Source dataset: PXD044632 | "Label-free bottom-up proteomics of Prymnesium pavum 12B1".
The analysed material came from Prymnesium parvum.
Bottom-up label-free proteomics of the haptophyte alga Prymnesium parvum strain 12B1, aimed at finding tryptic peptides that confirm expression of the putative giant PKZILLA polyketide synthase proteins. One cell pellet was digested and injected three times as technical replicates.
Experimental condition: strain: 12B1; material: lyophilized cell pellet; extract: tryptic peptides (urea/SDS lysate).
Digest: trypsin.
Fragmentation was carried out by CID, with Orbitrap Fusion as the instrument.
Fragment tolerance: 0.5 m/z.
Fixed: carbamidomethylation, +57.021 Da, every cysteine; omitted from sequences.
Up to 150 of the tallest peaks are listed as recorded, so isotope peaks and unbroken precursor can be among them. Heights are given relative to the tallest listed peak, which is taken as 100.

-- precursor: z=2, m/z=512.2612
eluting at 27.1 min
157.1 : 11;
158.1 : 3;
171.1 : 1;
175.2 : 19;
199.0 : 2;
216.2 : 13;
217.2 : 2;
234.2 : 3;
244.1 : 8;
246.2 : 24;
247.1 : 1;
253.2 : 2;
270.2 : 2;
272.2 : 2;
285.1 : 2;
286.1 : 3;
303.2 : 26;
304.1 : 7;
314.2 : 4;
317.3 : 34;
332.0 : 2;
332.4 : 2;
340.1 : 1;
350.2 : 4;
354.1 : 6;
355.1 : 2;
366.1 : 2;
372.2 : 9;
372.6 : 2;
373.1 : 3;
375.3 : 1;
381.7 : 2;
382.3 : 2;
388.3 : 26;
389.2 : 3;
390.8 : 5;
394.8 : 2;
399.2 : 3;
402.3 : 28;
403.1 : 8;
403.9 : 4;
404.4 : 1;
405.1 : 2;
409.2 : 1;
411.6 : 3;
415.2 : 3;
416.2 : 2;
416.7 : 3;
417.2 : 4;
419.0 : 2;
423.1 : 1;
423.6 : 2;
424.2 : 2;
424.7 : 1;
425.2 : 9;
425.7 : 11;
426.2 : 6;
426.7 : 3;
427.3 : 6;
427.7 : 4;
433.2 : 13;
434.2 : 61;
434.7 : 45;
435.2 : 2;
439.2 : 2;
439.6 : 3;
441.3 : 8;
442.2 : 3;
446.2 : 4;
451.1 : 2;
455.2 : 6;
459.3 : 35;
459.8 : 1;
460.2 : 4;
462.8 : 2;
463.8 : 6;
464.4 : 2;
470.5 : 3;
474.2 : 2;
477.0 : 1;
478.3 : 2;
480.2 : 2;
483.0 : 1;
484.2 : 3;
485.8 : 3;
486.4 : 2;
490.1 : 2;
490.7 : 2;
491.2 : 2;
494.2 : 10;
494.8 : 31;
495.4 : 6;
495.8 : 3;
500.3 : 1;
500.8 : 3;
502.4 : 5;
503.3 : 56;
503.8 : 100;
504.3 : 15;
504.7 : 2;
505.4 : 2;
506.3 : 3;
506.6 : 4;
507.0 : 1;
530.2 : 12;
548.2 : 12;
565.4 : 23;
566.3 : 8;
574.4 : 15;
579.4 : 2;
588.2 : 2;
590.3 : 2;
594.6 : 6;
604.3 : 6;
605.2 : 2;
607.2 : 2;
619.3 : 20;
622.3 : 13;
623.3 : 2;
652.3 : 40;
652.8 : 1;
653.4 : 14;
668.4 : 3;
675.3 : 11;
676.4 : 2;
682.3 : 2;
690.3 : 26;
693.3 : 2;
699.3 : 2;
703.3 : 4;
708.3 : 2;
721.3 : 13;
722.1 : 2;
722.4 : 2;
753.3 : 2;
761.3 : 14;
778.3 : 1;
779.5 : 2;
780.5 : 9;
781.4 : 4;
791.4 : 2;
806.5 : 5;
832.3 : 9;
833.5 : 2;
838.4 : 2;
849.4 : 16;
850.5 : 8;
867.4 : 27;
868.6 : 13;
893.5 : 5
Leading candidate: GVSQSYVQR [near certain]
Mods: none
Molecular formula: C43H70N14O15
Precursor mass error: -6.5 ppm
Cleavages seen: 7 of 8
Observed mass: 1022.508 Da
Order not fixed by the main ion series: G1-V2
Fragment matches:
* 175.2 = y1
* 303.2 = y2
* 402.3 = y3
* 565.4 = y4
* 652.3 = y5
* 780.5 = y6
* 867.4 = y7
* 434.2 = y7++
* 157.1 = b2
* 244.1 = b3
* 372.2 = b4
* 459.3 = b5
* 622.3 = b6
* 721.3 = b7
* 849.4 = b8
* 286.1 = y2-NH3
* 441.3 = b5-H2O
* 604.3 = b6-H2O
* 703.3 = b7-H2O
* 832.3 = b8-NH3
* 216.2 = a3
* 503.3 = precursor-H2O++
* 403.1 = y3 isotope
* 566.3 = y4 isotope
* 623.3 = b6 isotope
* 781.4 = y6 isotope
* 833.5 = b8-NH3 isotope
* 850.5 = b8 isotope
* 868.6 = y7 isotope